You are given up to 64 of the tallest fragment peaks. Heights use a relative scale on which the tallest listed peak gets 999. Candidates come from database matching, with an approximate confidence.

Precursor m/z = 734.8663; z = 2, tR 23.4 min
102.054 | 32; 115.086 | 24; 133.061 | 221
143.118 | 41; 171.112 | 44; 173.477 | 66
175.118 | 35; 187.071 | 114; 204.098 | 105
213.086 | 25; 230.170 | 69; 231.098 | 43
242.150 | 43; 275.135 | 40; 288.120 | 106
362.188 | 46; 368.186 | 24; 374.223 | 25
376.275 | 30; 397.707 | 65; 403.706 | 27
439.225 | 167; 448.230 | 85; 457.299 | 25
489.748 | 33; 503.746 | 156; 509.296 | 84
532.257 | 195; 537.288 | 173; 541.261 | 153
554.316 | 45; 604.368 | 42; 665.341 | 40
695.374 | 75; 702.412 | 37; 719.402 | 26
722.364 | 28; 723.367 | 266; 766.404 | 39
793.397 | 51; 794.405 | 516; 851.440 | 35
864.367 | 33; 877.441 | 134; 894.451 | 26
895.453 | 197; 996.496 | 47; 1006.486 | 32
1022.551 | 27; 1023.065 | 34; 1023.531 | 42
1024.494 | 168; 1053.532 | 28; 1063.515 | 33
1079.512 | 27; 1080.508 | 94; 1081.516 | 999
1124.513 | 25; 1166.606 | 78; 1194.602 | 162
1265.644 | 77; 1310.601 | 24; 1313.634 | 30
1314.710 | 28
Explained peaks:
- 102.054: immonium E
- 133.061: y1
- 143.118: int. GL-CO
- 171.112: int. GL
- 187.071: y2-NH3
- 204.098: y2
- 213.086: int. TE-H2O
- 230.170: whole tag
- 231.098: int. TE
- 242.150: int. GLA
- 275.135: y3
- 288.120: int. TEG
- 374.223: b2
- 509.296: a3
- 537.288: b3
- 695.374: a4
- 723.367: b4
- 766.404: a5
- 794.405: b5
- 877.441: b6-H2O
- 895.453: b6
- 996.496: a7
- 1006.486: b7-H2O
- 1024.494: b7
- 1063.515: b8-H2O
- 1081.516: b8
- 1166.606: a9
- 1194.602: b9
- 1265.644: b10
Proposed sequence: (+229.16)-GSYWATEGLAAN
How sure: 99%
Mods: a TMT 6/10/11-plex tag on the N-terminus; Error: -1.1 ppm; Intensity explained: 68%; Backbone bonds with an ion: 10 of 11; Taxon: Chlamydomonas reinhardtii; Neutral mass: 1467.718 Da

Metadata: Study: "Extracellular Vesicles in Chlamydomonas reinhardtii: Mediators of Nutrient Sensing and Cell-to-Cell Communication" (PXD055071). The sample comes from Chlamydomonas reinhardtii. The sample: material: extracellular vesicles from culture medium. Proteins were cut into peptides with trypsin. Spectra were acquired by HCD fragmentation; the instrument was Orbitrap Fusion.